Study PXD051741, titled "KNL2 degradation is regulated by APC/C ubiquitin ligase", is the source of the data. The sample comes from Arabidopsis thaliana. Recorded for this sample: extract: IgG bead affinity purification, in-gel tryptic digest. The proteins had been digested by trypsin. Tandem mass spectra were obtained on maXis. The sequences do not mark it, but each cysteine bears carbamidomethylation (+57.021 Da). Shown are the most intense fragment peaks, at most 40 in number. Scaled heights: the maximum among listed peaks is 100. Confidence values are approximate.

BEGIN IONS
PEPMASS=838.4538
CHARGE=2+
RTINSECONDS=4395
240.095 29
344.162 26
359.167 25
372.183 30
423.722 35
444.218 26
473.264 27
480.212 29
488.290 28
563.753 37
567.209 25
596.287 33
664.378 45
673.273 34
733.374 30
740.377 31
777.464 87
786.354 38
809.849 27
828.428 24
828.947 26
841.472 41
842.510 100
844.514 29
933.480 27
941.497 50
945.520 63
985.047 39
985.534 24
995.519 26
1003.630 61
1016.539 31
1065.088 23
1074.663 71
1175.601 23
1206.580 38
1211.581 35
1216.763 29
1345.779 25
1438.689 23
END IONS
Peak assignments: y6 777.464 | y9 1074.663 | y8 1003.630 | y5 664.378 | b8 786.354 | b7 673.273 | y11 1216.763 | b10-NH3 995.519 | y12 1345.779
Peptide matches:
  SNEEAAAILIQTIFR, almost certain, 99%
Chemical formula: C74H122N20O24
Precursor mass error: -0.6 ppm
Cleavages seen: 7 of 14
Observed mass: 1674.893 Da
Order taken from the database: S1-E3, Q11-R15